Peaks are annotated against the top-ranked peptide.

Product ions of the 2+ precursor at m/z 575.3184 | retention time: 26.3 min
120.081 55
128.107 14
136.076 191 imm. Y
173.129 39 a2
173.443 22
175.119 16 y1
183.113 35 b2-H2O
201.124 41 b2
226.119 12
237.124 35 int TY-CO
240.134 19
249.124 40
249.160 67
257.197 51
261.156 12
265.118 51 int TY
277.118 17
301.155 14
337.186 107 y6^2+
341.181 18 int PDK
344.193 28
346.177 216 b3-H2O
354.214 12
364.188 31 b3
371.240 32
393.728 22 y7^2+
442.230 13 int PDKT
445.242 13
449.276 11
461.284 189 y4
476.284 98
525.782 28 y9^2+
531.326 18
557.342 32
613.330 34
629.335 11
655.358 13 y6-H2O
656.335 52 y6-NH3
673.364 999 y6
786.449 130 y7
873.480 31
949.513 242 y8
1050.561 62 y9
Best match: VTYIPDKTGR, 0.99
Mass error: +2.8 ppm; Bond coverage: 6 of 9; Source protein: Filamin-B (FLNB, O75369); Residues: 1578-1587; Taxon: Homo sapiens

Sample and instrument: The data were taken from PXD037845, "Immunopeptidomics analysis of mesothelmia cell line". Species of origin: Homo sapiens. These are peptides measured without any protease digest. Recorded on Orbitrap Fusion.